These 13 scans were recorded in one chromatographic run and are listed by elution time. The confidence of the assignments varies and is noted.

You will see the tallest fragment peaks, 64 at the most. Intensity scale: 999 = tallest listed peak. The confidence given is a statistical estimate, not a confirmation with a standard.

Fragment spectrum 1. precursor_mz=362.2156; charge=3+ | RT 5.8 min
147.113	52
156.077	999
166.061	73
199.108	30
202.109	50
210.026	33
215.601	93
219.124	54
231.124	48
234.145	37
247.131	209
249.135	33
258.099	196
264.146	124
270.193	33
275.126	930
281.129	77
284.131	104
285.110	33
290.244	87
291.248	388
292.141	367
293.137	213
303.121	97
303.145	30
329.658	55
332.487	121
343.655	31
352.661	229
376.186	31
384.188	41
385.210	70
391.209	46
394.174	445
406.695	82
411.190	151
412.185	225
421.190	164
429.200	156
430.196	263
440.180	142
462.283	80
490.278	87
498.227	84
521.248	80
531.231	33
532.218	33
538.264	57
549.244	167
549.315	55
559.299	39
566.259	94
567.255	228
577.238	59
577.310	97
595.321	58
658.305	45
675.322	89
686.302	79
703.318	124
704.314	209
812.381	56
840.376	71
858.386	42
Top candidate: RIQNNVRGK
Reliability: 80%
Fragment matches: 147.113 -> y1, 270.193 -> b2

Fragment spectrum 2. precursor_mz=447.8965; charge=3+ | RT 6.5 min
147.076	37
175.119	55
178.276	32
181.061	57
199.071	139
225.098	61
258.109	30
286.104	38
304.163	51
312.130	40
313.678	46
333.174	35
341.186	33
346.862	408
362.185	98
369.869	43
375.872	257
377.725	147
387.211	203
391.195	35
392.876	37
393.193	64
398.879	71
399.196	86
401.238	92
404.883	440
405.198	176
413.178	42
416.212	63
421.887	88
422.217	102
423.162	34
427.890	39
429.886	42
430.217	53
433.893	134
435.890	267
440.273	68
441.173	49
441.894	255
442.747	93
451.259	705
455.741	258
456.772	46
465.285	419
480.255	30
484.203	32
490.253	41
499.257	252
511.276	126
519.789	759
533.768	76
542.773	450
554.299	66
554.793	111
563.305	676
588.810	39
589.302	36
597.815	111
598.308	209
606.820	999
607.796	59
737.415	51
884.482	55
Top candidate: (ac)-SSSHFASRHRK
Reliability: 99%
Fragment matches: 199.071 -> b2-18, 225.098 -> internal SH, 286.104 -> b3-18, 312.130 -> internal SSH, 346.862 -> y8^3, 375.872 -> y9^3, 377.725 -> y6^2, 404.883 -> y10^3, 413.178 -> a4, 423.162 -> b4-18, 440.273 -> y3, 441.173 -> b4, 441.894 -> p-18^3, 442.747 -> y7-17^2, 451.259 -> y7^2, 511.276 -> y8-17^2, 519.789 -> y8^2, 554.299 -> y9-18^2, 554.793 -> y9-17^2, 563.305 -> y9^2, 597.815 -> y10-18^2, 598.308 -> y10-17^2, 606.820 -> y10^2, 737.415 -> y6-17, 884.482 -> y7-17

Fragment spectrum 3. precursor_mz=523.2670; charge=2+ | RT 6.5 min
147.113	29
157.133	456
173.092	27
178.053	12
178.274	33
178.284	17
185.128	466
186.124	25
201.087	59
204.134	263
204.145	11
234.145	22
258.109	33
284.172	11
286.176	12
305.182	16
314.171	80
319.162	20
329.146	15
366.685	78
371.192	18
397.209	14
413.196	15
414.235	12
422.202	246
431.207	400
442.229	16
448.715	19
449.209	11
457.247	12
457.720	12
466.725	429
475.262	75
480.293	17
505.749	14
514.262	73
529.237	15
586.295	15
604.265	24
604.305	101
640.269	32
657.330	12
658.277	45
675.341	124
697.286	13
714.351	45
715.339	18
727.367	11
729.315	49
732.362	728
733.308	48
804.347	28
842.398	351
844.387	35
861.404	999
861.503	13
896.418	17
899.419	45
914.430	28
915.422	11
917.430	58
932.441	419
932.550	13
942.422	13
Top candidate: LAEGAERDGK
Reliability: 99%
Fragment matches: 147.113 -> y1, 157.133 -> a2, 173.092 -> internal AE-28, 185.128 -> b2, 186.124 -> y2-18, 201.087 -> internal AE, 204.134 -> y2, 258.109 -> internal AEG, 286.176 -> a3, 314.171 -> b3, 319.162 -> y3, 329.146 -> internal AEGA, 366.685 -> y7^2, 371.192 -> b4, 414.235 -> a5, 422.202 -> y8-18^2, 431.207 -> y8^2, 442.229 -> b5, 457.247 -> y4-18, 457.720 -> y9-18^2, 466.725 -> y9^2, 475.262 -> y4, 514.262 -> p-18^2, 586.295 -> y5-18, 604.305 -> y5, 657.330 -> y6-18, 675.341 -> y6, 714.351 -> y7-18, 715.339 -> y7-17, 727.367 -> b7, 732.362 -> y7, 842.398 -> b8, 844.387 -> y8-17, 861.404 -> y8, 899.419 -> b9, 914.430 -> y9-18, 915.422 -> y9-17, 932.441 -> y9

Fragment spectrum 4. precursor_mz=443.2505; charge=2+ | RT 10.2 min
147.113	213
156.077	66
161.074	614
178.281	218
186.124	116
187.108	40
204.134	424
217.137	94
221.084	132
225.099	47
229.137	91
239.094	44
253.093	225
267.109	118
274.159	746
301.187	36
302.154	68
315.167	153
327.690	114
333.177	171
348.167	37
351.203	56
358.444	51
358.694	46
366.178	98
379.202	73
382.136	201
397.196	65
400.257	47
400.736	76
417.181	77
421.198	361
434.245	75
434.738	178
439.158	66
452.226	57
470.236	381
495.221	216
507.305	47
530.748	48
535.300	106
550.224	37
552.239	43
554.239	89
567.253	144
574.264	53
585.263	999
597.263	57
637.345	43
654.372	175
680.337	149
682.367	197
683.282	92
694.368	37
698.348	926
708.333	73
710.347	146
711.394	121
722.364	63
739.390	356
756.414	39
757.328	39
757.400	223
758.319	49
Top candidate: KRSYFGK
Reliability: 80%
Fragment matches: 147.113 -> y1, 186.124 -> y2-18, 187.108 -> y2-17, 204.134 -> y2, 333.177 -> b5-17^2, 351.203 -> y3, 379.202 -> y6^2, 434.245 -> p-18^2, 434.738 -> p-17^2, 507.305 -> a4, 535.300 -> b4, 654.372 -> a5, 682.367 -> b5, 711.394 -> a6, 722.364 -> b6-17, 739.390 -> b6, 757.400 -> y6

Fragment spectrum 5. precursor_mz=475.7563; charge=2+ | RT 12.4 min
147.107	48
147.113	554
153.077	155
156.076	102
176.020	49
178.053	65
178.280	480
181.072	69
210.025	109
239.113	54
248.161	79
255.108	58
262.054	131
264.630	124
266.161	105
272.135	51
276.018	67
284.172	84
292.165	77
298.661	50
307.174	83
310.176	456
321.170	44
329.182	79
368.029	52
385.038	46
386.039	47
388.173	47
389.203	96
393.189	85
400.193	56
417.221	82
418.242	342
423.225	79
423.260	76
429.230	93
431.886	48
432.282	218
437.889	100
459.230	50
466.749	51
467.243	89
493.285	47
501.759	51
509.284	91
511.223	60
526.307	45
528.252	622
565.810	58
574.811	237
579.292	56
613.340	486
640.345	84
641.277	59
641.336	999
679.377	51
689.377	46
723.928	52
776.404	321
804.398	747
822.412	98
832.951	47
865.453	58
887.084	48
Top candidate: DRQQLYK
Reliability: 99%
Fragment matches: 147.113 -> y1, 255.108 -> b2-17, 264.630 -> b4^2, 272.135 -> b2, 292.165 -> y2-18, 310.176 -> y2, 321.170 -> b5^2, 400.193 -> b3, 418.242 -> y6^2, 423.260 -> y3, 466.749 -> p-18^2, 467.243 -> p-17^2, 511.223 -> b4-17, 526.307 -> internal RQQL, 528.252 -> b4, 613.340 -> a5, 641.336 -> b5, 679.377 -> y5, 776.404 -> a6, 804.398 -> b6

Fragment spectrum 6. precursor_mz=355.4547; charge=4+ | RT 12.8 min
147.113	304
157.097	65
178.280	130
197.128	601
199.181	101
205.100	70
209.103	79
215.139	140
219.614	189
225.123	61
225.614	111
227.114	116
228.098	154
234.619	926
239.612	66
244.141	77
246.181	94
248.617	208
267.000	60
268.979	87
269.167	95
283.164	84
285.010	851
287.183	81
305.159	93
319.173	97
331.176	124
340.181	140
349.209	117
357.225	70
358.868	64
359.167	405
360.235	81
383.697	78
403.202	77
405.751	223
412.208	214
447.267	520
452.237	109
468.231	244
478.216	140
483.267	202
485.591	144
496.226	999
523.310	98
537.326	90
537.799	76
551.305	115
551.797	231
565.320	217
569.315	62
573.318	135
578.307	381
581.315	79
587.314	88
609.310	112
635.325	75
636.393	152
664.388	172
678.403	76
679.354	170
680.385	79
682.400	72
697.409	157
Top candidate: SRDHLISRHAVK
Reliability: 99%
Fragment matches: 147.113 -> y1, 227.114 -> b2-17, 239.612 -> b4-18^2, 244.141 -> b2, 246.181 -> y2, 248.617 -> b4^2, 305.159 -> b5^2, 331.176 -> a3, 349.209 -> y6^2, 357.225 -> internal ISR, 359.167 -> b3, 405.751 -> y7^2, 452.237 -> internal SRHA, 468.231 -> a4, 478.216 -> b4-18, 483.267 -> b8^2, 496.226 -> b4, 551.797 -> b9^2, 578.307 -> b10-18^2, 581.315 -> a5, 587.314 -> b10^2, 609.310 -> b5, 680.385 -> y6-17, 697.409 -> y6

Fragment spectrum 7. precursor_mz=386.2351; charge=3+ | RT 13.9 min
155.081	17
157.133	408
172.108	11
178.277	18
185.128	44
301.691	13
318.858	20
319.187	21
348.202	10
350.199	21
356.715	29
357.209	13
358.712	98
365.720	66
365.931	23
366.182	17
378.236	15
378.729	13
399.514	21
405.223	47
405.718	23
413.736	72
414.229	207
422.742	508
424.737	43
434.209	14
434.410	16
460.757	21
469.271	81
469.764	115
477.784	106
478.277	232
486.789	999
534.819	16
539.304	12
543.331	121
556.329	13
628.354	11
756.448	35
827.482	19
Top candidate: AIQASIRRNK
Reliability: 60%
Fragment matches: 157.133 -> a2, 185.128 -> b2, 378.236 -> y6-18^2, 378.729 -> y6-17^2, 477.784 -> y8-18^2, 478.277 -> y8-17^2, 486.789 -> y8^2, 534.819 -> y9-17^2, 543.331 -> y9^2, 556.329 -> y4-17, 756.448 -> y6-17, 827.482 -> y7-17

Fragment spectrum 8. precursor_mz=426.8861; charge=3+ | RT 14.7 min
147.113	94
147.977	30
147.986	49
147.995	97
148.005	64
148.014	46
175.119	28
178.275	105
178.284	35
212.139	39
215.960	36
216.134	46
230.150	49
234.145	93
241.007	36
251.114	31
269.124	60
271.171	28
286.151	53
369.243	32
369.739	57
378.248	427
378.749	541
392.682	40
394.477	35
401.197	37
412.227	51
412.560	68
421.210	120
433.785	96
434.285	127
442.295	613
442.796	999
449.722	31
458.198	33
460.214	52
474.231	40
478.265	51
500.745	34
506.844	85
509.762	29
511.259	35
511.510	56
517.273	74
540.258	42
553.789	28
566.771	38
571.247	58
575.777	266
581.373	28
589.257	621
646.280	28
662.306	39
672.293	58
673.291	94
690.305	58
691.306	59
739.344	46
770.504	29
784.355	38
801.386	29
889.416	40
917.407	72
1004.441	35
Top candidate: KADRDQSPFSK
Reliability: 90%
Fragment matches: 147.113 -> y1, 216.134 -> y2-18, 234.145 -> y2, 392.682 -> b7-17^2, 401.197 -> b7^2, 421.210 -> p-17^3, 449.722 -> b8^2, 474.231 -> y8-17^2, 478.265 -> y4, 540.258 -> y9^2, 566.771 -> b10^2, 575.777 -> y10^2, 784.355 -> b7-17, 801.386 -> b7

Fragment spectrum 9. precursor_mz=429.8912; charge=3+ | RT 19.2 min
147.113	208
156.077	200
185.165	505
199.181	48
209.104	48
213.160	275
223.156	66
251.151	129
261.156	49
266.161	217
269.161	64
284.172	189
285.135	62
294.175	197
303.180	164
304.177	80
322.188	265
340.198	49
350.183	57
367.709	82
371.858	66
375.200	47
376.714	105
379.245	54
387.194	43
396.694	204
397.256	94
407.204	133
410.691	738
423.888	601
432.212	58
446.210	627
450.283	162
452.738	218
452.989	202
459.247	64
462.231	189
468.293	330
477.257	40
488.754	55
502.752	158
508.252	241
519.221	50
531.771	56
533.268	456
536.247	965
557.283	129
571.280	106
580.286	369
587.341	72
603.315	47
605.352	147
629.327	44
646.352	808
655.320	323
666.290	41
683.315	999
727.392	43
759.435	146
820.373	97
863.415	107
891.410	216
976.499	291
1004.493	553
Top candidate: RYSEFHALHK
Reliability: 99%
Fragment matches: 147.113 -> y1, 209.104 -> internal HA, 223.156 -> internal LH-28, 251.151 -> internal LH, 266.161 -> y2-18, 284.172 -> y2, 285.135 -> internal FH, 303.180 -> y5^2, 322.188 -> internal HAL, 376.714 -> y6^2, 379.245 -> y3-18, 397.256 -> y3, 407.204 -> b3, 410.691 -> b6^2, 423.888 -> p-18^3, 446.210 -> b7^2, 450.283 -> y4-18, 459.247 -> internal HALH, 468.293 -> y4, 502.752 -> b8^2, 508.252 -> a4, 519.221 -> b4-17, 536.247 -> b4, 557.283 -> y9-18^2, 571.280 -> b9^2, 605.352 -> y5, 655.320 -> a5, 666.290 -> b5-17, 683.315 -> b5, 820.373 -> b6, 863.415 -> a7, 891.410 -> b7, 976.499 -> a8, 1004.493 -> b8
Probable co-eluting peptide: VLIASNNK, 2+, precursor 429.76. Ions: 213.160 -> b2, 261.156 -> y2, 375.200 -> y3, 462.231 -> y4, 533.268 -> y5, 646.352 -> y6, 759.435 -> y7

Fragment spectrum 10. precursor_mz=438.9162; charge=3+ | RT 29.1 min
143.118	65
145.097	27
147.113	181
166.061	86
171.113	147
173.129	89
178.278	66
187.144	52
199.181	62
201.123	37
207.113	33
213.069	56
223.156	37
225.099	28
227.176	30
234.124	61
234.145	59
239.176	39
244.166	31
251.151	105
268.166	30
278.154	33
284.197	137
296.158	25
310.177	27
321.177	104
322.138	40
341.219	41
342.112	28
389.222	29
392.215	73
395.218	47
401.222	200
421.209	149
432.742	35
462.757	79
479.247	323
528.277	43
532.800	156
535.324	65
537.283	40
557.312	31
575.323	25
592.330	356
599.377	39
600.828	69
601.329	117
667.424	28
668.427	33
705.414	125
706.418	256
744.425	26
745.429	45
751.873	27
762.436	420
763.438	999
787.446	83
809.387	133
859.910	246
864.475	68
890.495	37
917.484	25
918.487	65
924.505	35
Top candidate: IHSLPRSVFMK
Reliability: 99%
Fragment matches: 147.113 -> y1, 223.156 -> a2, 251.151 -> b2, 278.154 -> y2, 401.222 -> y10^3, 432.742 -> y7^2, 532.800 -> y9^2, 592.330 -> y10-18^2, 601.329 -> y10^2, 864.475 -> y7
Probable co-eluting peptide: IGLLSASSK, 2+, precursor 438.26. Ions: 171.113 -> b2, 234.145 -> y2, 284.197 -> b3, 321.177 -> y3, 392.215 -> y4, 479.247 -> y5, 705.414 -> y7, 762.436 -> y8

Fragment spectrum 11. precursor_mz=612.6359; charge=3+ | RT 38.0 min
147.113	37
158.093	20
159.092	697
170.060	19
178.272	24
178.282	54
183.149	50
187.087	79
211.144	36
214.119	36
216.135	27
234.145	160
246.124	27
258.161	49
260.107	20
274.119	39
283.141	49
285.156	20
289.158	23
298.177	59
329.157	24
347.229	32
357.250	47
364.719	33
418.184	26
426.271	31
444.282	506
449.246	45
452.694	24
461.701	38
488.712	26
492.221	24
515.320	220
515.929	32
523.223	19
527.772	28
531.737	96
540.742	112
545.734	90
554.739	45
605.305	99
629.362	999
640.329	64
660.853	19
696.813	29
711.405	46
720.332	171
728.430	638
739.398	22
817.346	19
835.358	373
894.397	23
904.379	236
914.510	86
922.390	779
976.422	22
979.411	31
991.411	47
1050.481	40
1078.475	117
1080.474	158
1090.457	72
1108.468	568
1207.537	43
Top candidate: DGRYLDDSWVNAPISK
Reliability: 99%
Fragment matches: 147.113 -> y1, 159.092 -> imm W, 183.149 -> internal PI-28, 211.144 -> internal PI, 214.119 -> internal VN, 216.135 -> y2-18, 234.145 -> y2, 246.124 -> internal SW-28, 258.161 -> y5^2, 274.119 -> internal SW, 283.141 -> internal NAP, 285.156 -> internal VNA, 298.177 -> internal PIS, 329.157 -> b3, 347.229 -> y3, 364.719 -> y7^2, 418.184 -> b7^2, 426.271 -> y4-18, 444.282 -> y4, 449.246 -> y8-17^2, 452.694 -> b8-18^2, 461.701 -> b8^2, 492.221 -> b4, 515.320 -> y5, 545.734 -> b9-18^2, 554.739 -> b9^2, 605.305 -> b5, 629.362 -> y6, 696.813 -> b12^2, 711.405 -> y7-17, 720.332 -> b6, 728.430 -> y7, 817.346 -> b7-18, 835.358 -> b7, 894.397 -> a8, 904.379 -> b8-18, 914.510 -> y8, 922.390 -> b8, 1080.474 -> a9, 1090.457 -> b9-18, 1108.468 -> b9, 1207.537 -> b10

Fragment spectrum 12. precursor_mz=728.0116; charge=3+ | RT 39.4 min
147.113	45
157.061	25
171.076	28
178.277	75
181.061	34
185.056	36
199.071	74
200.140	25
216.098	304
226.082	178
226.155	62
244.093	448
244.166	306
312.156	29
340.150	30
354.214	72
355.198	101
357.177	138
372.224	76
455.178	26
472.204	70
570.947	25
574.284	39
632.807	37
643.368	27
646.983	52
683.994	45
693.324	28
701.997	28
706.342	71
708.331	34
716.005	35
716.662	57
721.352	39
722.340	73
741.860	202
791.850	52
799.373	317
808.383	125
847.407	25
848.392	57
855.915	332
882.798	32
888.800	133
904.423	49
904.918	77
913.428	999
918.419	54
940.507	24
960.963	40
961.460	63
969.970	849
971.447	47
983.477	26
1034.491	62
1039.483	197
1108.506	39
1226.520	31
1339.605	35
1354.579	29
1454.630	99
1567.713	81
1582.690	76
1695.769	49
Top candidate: NEIDIDAFRHYSFSDQPK
Reliability: 99%
Fragment matches: 147.113 -> y1, 216.098 -> a2, 226.082 -> b2-18, 226.155 -> y2-18, 244.093 -> b2, 244.166 -> y2, 340.150 -> b3-17, 354.214 -> y3-18, 355.198 -> y3-17, 357.177 -> b3, 372.224 -> y3, 455.178 -> b4-17, 472.204 -> b4, 574.284 -> y5, 632.807 -> y10^2, 646.983 -> y16^3, 706.342 -> y11^2, 721.352 -> y6, 722.340 -> p-17^3, 741.860 -> y12^2, 799.373 -> y13^2, 808.383 -> y7, 847.407 -> y14-17^2, 848.392 -> b14^2, 855.915 -> y14^2, 904.423 -> y15-18^2, 904.918 -> y15-17^2, 913.428 -> y15^2, 918.419 -> b8, 960.963 -> y16-18^2, 961.460 -> y16-17^2, 969.970 -> y16^2, 971.447 -> y8, 1034.491 -> y17^2, 1108.506 -> y9, 1695.769 -> b14

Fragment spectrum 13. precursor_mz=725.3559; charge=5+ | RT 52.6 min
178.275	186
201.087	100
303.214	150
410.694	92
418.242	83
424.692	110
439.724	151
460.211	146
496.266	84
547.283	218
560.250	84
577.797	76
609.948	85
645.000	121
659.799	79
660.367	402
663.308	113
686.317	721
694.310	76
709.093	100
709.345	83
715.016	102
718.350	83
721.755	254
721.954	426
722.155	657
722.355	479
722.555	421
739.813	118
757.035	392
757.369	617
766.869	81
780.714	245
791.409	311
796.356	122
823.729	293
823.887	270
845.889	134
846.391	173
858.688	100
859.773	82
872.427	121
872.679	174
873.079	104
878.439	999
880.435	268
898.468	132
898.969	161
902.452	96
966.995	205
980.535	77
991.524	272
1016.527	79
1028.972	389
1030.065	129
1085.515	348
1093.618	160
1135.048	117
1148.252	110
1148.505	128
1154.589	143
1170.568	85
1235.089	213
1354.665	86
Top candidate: HSERSNHAEAAQC(cam)LVHSAALVAEYLSMLEDRK
Reliability: 99%
Fragment matches: 201.087 -> internal AE, 303.214 -> y2, 418.242 -> y3, 424.692 -> b7^2, 439.724 -> y7^2, 460.211 -> b8^2, 496.266 -> y8^2, 547.283 -> y4, 560.250 -> b10^2, 577.797 -> y9^2, 609.948 -> b16^3, 645.000 -> y17^3, 659.799 -> b12^2, 660.367 -> y5, 686.317 -> b19^3, 721.755 -> p-18^5, 721.954 -> p-17^5, 722.155 -> p-17^5 isotope, 722.355 -> p-17^5 2nd isotope, 722.555 -> p-17^5 3rd isotope, 739.813 -> b13^2, 757.035 -> b21^3, 757.369 -> b21^3 isotope, 780.714 -> b22^3, 791.409 -> y6, 796.356 -> b14^2, 823.729 -> b23^3, 845.889 -> b15^2, 846.391 -> b15^2 isotope, 878.439 -> y7, 898.468 -> y16^2, 898.969 -> y16^2 isotope, 966.995 -> y17^2, 991.524 -> y8, 1016.527 -> y18^2, 1028.972 -> b19^2, 1085.515 -> b20^2, 1135.048 -> b21^2, 1154.589 -> y9, 1170.568 -> b22^2, 1235.089 -> b23^2, 1354.665 -> y11

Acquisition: The study covers Homo sapiens and Mus musculus. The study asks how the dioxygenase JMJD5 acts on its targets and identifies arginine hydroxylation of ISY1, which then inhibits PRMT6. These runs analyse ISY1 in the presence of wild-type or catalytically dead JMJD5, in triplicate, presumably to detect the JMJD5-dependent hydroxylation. Experimental condition: genotype: JMJD5 catalytically dead mutant. Digestion enzyme: trypsin. The instrument in this experiment was Orbitrap Fusion Lumos; ions were fragmented by HCD.